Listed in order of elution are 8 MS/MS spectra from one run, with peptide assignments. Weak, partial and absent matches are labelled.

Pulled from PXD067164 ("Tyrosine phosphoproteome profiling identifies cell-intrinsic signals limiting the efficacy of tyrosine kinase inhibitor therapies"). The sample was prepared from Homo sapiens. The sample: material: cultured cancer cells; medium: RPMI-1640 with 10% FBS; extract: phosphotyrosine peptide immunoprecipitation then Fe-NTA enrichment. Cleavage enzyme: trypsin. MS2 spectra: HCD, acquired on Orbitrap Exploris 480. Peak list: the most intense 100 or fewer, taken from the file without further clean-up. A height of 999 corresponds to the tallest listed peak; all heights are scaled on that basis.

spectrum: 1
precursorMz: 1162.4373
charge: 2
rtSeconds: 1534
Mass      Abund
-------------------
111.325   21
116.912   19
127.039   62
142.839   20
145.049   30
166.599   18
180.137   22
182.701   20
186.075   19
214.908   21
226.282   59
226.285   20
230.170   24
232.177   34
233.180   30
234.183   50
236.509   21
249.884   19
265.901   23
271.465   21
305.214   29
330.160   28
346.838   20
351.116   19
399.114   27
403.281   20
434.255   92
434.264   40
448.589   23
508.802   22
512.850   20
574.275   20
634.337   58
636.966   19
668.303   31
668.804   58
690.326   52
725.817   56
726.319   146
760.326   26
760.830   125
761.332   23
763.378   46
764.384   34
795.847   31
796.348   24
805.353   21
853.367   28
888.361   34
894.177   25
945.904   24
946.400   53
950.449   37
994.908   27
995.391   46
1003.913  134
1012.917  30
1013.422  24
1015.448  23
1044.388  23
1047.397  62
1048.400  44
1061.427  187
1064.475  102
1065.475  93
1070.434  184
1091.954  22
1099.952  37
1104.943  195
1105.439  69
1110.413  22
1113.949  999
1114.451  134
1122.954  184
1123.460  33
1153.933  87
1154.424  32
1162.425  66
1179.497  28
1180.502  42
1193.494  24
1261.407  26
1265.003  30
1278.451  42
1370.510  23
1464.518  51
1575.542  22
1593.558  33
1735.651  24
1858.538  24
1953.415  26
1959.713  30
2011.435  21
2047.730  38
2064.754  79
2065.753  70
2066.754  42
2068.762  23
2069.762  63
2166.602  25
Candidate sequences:
1. [+304.2071]-EAEEGEDDRDS[+79.9663]ANGEDDS - 90%
Source protein: Heterogeneous nuclear ribonucleoproteins C1/C2 (HNRNPC, P07910); Protein's organism: Homo sapiens; Order not fixed by the main ion series: A2-E3, G5-D7, S11-S18
Labelled peaks: b7 = 1064.475; b7 iso1 = 1065.475; b1 = 434.255; precursor-NH3++ = 1153.933; y10-H3PO4 = 1047.397; b3 = 634.337; b10++ = 725.817; b15-H3PO4++ iso1 = 946.400; b4 = 763.378; y10-H3PO4 iso1 = 1048.400; b4 iso1 = 764.384; b9++ = 668.303; b12-H3PO4++ = 795.847; tag ion = 305.214; b8 = 1179.497; b11-H3PO4++ = 760.326; b15-H3PO4++ = 945.904; b12-H3PO4++ iso1 = 796.348

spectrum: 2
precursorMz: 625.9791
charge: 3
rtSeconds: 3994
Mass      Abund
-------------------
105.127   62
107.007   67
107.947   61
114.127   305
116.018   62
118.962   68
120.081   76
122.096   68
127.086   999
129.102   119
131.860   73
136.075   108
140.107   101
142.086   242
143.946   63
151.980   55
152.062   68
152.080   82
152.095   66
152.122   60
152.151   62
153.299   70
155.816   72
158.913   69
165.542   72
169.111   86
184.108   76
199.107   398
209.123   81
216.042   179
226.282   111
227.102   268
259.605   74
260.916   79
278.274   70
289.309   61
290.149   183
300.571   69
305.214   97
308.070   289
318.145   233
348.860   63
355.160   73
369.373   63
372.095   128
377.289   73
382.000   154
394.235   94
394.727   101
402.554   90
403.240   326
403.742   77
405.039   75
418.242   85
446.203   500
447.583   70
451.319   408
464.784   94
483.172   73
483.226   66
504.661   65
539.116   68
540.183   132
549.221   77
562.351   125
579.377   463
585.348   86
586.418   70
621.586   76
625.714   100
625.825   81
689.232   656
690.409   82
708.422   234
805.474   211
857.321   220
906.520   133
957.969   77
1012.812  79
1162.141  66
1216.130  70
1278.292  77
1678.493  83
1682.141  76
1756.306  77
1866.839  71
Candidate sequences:
1. [+304.2071]-T[+79.9663]S[+79.9663]PALHPEQK[+304.2071] - 90%
Source protein: Activating signal cointegrator 1 complex subunit 2 (ASCC2, Q9H1I8); Protein's organism: Homo sapiens; Order not fixed by the main ion series: T1-H6
Labelled peaks: y2 = 579.377; y1 = 451.319; y4++ = 403.240; y3 = 708.422; y4 = 805.474; y2-NH3 = 562.351; y4-NH3++ = 394.727; tag ion = 305.214; y4-H2O++ = 394.235; y3-H2O = 690.409; y4++ iso1 = 403.742

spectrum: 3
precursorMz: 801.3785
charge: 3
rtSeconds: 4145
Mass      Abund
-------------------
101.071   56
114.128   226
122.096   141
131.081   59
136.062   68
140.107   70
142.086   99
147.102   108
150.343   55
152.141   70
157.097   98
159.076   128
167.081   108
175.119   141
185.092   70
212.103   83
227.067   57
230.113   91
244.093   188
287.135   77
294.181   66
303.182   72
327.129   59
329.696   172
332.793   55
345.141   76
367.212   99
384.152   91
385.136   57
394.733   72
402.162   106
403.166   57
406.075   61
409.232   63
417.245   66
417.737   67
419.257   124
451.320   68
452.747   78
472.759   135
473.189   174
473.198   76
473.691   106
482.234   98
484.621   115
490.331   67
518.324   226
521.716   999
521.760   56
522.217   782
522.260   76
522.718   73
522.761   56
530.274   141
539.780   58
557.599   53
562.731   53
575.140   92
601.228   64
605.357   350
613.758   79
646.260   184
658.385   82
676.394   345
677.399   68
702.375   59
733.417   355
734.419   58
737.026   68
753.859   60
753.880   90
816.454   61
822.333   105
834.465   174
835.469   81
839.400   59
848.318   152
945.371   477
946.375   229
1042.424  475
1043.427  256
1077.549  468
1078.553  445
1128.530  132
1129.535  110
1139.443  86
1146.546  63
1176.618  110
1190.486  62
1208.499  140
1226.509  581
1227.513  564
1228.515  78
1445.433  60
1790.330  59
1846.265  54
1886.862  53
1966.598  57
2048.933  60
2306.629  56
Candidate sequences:
1. [+304.2071]-NVSAGTQDVPSPPSDY[+79.9663]VER - 99%
Source protein: Occludin (OCLN, Q16625); Protein's organism: Homo sapiens; Order not fixed by the main ion series: Q7-D8, P10-S11, S14-D15, Y16-E18
Labelled peaks: y8++ = 521.716; y8++ iso1 = 522.217; y10 = 1226.509; y10 iso1 = 1227.513; y7 = 945.371; y8 = 1042.424; b8 = 1077.549; b8 iso1 = 1078.553; b5 = 733.417; b3 = 605.357; b4 = 676.394; y8 iso1 = 1043.427; y7 iso1 = 946.375; b2 = 518.324; int(QD) = 244.093; y4 = 646.260; y7++ = 473.189; b6 = 834.465; y6 = 848.318; y1 = 175.119; y10-H2O = 1208.499; int(SA) = 159.076; b1 = 419.257; b9 = 1176.618; int(PS-H2O) = 167.081; y7++ iso1 = 473.691; int(GTQD) = 402.162; int(PS-CO) = 157.097; int(TQ) = 230.113; int(TQ-H2O) = 212.103; b4-H2O = 658.385; b6 iso1 = 835.469; y10++ = 613.758; y10 iso2 = 1228.515; y2-NH3 = 287.135; int(TQD) = 345.141; y8++ iso2 = 522.718; int(PS) = 185.092; b4 iso1 = 677.399; a2 = 490.331; b6-H2O = 816.454; int(SA-CO) = 131.081; int(TQD-H2O) = 327.129; b5 iso1 = 734.419; int(GTQD) iso1 = 403.166; imm(Q) = 101.071

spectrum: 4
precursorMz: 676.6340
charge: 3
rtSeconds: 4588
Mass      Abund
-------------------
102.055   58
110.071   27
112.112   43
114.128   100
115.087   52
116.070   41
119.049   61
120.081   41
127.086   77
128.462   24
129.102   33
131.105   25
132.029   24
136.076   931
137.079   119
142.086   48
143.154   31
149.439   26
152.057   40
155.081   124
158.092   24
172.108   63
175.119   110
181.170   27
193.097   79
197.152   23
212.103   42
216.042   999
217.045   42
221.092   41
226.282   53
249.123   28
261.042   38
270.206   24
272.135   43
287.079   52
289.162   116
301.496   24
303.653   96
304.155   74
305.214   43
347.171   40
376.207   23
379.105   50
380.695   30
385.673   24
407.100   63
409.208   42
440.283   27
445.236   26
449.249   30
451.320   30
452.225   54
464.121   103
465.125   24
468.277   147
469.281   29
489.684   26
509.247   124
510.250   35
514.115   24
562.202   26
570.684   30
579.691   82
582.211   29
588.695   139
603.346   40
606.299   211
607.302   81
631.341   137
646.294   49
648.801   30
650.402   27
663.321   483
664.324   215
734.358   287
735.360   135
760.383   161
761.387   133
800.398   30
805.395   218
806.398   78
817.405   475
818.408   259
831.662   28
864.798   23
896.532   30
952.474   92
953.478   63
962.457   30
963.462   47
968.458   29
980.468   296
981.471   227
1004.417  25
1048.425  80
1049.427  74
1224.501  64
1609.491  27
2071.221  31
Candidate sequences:
1. [+304.2071]-YYEGYY[+79.9663]AAGPGYGGR - 99%
Source protein: Lipoma-preferred partner (LPP, Q93052); Protein's organism: Homo sapiens; Order not fixed by the main ion series: none
Labelled peaks: imm(Y(ph)) = 216.042; imm(Y) = 136.076; y7 = 663.321; b4 = 817.405; b5 = 980.468; y8 = 734.358; b4 iso1 = 818.408; b5 iso1 = 981.471; y9 = 805.395; y7 iso1 = 664.324; y6 = 606.299; b3 = 760.383; b1 = 468.277; b2 = 631.341; y8 iso1 = 735.360; b3 iso1 = 761.387; y5 = 509.247; int(GP) = 155.081; imm(Y) iso1 = 137.079; y3 = 289.162; y1 = 175.119; int(GYY[+79.9663]) = 464.121; y6++ = 303.653; a5 = 952.474; y6 iso1 = 607.302; y10 = 1048.425; int(GY-CO) = 193.097; y9 iso1 = 806.398; int(GP-CO) = 127.086; y6++ iso1 = 304.155; y10 iso1 = 1049.427; a5 iso1 = 953.478; int(YY[+79.9663]) = 407.100; imm(E) = 102.055; y4 = 452.225; int(YY[+79.9663]-CO) = 379.105; y7-NH3 = 646.294; tag ion = 305.214; y3-NH3 = 272.135; int(GPG) = 212.103; imm(Y(ph)) iso1 = 217.045; int(GY) = 221.092; a2 = 603.346; y5 iso1 = 510.250; b5-H2O = 962.457; b1 iso1 = 469.281; a1 = 440.283; y1-NH3 = 158.092; int(GYY[+79.9663]) iso1 = 465.125

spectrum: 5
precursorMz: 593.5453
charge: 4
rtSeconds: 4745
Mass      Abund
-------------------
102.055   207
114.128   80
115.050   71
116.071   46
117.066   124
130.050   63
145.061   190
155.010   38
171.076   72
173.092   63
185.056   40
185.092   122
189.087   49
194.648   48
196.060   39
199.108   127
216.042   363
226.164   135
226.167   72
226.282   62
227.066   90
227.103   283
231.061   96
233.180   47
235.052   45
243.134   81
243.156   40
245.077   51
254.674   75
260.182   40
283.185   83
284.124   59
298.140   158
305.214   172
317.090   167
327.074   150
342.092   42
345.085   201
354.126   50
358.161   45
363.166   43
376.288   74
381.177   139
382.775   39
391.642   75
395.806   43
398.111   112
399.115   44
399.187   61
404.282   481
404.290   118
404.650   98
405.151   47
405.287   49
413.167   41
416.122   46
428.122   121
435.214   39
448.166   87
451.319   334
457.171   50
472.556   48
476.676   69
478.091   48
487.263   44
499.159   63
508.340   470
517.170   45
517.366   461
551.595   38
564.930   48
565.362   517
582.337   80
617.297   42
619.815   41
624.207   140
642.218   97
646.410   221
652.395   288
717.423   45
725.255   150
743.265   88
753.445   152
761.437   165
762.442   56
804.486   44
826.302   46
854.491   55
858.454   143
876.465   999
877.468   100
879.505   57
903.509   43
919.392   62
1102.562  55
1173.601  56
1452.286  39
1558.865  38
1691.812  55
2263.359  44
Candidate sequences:
1. [+304.2071]-VLEDDPEATY[+79.9663]TTSGGK[+304.2071] - 80%
2. [+304.2071]-VLEDDPEAT[+79.9663]YTTSGGK[+304.2071] - 20%
Positional isomers that this scan does not fully resolve.
Source protein: Ephrin type-A receptor 2 (EPHA2, P29317); Protein's organism: Homo sapiens
Labelled peaks under the best match: b5 = 876.465; y3 = 565.362; b1 = 404.282; y2 = 508.340; b2 = 517.366; imm(Y(ph)) = 216.042; y1 = 451.319; y4 = 652.395; int(PE) = 227.103; b3 = 646.410; imm(E) = 102.055; int(TY[+79.9663]) = 345.085; int(SG) = 145.061; tag ion = 305.214; int(TY[+79.9663]-CO) = 317.090; b4 = 761.437; int(PEA) = 298.140; y5 = 753.445; int(TY[+79.9663]-H2O) = 327.074; b5-H2O = 858.454; y1++ = 226.164; int(PE-CO) = 199.108; int(SG-CO) = 117.066; int(ATY[+79.9663]-H2O) = 398.111; b5 iso1 = 877.468; int(PEATY[+79.9663]) = 642.218; int(DD) = 231.061; int(ED-H2O) = 227.066; int(PEATY[+79.9663]T) = 743.265; y3++ = 283.185; int(LE) = 243.134; y2++ = 254.674; a1 = 376.288; int(TS-H2O) = 171.076; int(GG) = 115.050; int(AT) = 173.092; y14-NH3++ = 919.392; int(PEAT) = 399.187; b4 iso1 = 762.442; b8 = 1173.601; y6 = 854.491; b7 = 1102.562; int(ED) = 245.077; int(TS) = 189.087; int(ATY[+79.9663]) = 416.122; int(ATY[+79.9663]T) = 517.170; int(LED) = 358.161; int(ATY[+79.9663]-H2O) iso1 = 399.115; int(DPEA) = 413.167

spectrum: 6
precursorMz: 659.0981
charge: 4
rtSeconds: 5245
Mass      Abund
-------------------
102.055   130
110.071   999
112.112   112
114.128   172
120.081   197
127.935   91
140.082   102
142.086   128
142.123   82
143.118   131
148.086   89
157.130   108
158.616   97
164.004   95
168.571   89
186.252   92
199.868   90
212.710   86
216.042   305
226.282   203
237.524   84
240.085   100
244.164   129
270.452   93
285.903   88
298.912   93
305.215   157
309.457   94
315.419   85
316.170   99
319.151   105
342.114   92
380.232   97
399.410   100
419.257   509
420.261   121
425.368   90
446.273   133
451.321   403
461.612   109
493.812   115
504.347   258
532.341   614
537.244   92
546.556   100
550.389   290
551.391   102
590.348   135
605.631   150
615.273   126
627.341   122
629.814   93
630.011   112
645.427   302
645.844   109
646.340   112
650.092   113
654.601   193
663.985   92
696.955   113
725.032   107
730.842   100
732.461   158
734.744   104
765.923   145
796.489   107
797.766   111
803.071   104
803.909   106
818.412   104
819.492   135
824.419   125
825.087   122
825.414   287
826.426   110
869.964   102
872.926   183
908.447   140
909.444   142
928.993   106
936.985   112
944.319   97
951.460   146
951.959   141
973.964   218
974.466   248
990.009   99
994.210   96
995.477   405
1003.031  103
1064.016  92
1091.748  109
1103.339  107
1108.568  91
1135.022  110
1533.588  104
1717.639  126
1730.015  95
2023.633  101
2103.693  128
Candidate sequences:
1. [+304.2071]-NILSSADY[+79.9663]VERGQEHVK[+304.2071] - 99%
Source protein: Syntaxin-4 (STX4, Q12846); Protein's organism: Homo sapiens; Order not fixed by the main ion series: A6-Q13
Labelled peaks: imm(H) = 110.071; b2 = 532.341; b1 = 419.257; y1 = 451.321; imm(Y(ph)) = 216.042; b3 = 645.427; y2 = 550.389; a2 = 504.347; b14++ iso1 = 974.466; b14++ = 973.964; b4 = 732.461; tag ion = 305.215; y12+++ = 605.631; y13++ = 951.460; b13++ = 909.444; y13++ iso1 = 951.959; b5 = 819.492; imm(E) = 102.055; b1 iso1 = 420.261; y2 iso1 = 551.391

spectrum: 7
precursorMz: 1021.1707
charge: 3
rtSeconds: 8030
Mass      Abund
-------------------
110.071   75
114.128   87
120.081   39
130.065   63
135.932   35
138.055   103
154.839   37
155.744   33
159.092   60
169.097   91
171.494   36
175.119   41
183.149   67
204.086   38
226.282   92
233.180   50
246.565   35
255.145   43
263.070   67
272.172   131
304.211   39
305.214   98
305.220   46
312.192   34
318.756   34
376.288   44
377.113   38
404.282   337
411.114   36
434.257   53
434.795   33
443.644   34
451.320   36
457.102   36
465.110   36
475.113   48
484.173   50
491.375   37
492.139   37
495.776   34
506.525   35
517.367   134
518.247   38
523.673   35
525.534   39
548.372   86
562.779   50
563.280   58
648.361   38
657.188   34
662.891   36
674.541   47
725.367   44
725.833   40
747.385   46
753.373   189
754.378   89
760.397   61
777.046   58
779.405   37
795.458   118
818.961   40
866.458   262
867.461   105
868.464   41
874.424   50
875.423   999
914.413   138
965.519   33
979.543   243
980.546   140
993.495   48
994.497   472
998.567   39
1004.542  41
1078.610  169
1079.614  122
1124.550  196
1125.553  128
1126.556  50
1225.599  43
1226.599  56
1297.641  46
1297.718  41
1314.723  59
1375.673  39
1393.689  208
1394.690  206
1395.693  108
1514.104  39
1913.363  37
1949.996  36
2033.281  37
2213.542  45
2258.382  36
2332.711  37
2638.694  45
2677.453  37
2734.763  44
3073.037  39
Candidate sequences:
1. [+304.2071]-EFGDLLVDNM[+15.9949]DVPATPLSAY[+79.9663]QIPR - 90%
Source protein: GRB2-associated-binding protein 2 (GAB2, Q9UQC2); Protein's organism: Homo sapiens; Order not fixed by the main ion series: F2-D4, D8-V12, P13-A14, P16-L17, S18-I22
Labelled peaks: b5 = 866.458; b6 = 979.543; y12 = 1393.689; y12 iso1 = 1394.690; y9 = 1124.550; b4 = 753.373; b7 = 1078.610; b6 iso1 = 980.546; y7 = 914.413; y2 = 272.172; y9 iso1 = 1125.553; b7 iso1 = 1079.614; y12 iso2 = 1395.693; b5 iso1 = 867.461; tag ion = 305.214; b4 iso1 = 754.378; y9++ iso1 = 563.280; y10 iso1 = 1226.599; b1 = 434.257; y9++ = 562.779; y9 iso2 = 1126.556; y10 = 1225.599; y2-NH3 = 255.145; y1 = 175.119; b5 iso2 = 868.464; y12-H2O = 1375.673; imm(F) = 120.081; int(DNM[+15.9949]) = 377.113; int(DNM[+15.9949]D) = 492.139; int(TPL) = 312.192

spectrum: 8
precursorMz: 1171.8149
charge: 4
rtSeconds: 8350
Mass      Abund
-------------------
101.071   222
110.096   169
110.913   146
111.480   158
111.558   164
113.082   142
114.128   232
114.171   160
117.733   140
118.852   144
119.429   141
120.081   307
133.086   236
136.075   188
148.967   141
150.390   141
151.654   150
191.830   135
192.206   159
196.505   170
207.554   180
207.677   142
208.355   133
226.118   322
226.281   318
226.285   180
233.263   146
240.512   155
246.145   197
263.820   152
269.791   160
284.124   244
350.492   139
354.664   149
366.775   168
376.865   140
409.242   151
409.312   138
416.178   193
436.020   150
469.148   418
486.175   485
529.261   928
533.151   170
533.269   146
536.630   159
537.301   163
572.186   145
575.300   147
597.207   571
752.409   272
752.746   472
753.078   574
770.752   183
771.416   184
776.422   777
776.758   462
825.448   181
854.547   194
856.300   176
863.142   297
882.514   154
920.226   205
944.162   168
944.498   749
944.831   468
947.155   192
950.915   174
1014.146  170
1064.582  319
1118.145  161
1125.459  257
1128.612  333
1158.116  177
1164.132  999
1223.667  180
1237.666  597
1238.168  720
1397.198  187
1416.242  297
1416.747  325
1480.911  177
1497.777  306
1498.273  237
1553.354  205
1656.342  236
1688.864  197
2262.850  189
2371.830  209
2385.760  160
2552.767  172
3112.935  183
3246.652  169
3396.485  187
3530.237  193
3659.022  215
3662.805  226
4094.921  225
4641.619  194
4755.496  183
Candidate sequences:
1. [+304.2071]-K[+304.2071]EPEERPTFEYLQAFLEDYFTSTEPQY[+79.9663]QPGENL - 90%
Source protein: Proto-oncogene tyrosine-protein kinase Src (SRC, P12931); Protein's organism: Homo sapiens; Order not fixed by the main ion series: K1-L12, E17-D18, F20-E24, P25-Q28, P29-E31, N32-L33
Labelled peaks: b14++ = 1164.132; y5 = 529.261; b14+++ = 776.422; b18+++ = 944.498; b15++ iso1 = 1238.168; b15++ = 1237.666; b13+++ iso1 = 753.078; int(PQY[+79.9663]Q) = 597.207; b13+++ = 752.746; b18+++ iso1 = 944.831; b14+++ iso1 = 776.758; int(PQY[+79.9663]) = 469.148; b13++ = 1128.612; b18++ iso1 = 1416.747; b12++ = 1064.582; imm(F) = 120.081; b19++ = 1497.777; b18++ = 1416.242; b16+++ = 863.142; y9 = 1125.459; int(PGE) = 284.124; b19++ iso1 = 1498.273; b22-H2O++ = 1656.342; imm(Q) = 101.071; y2 = 246.145; imm(Y) = 136.075; b15+++ = 825.448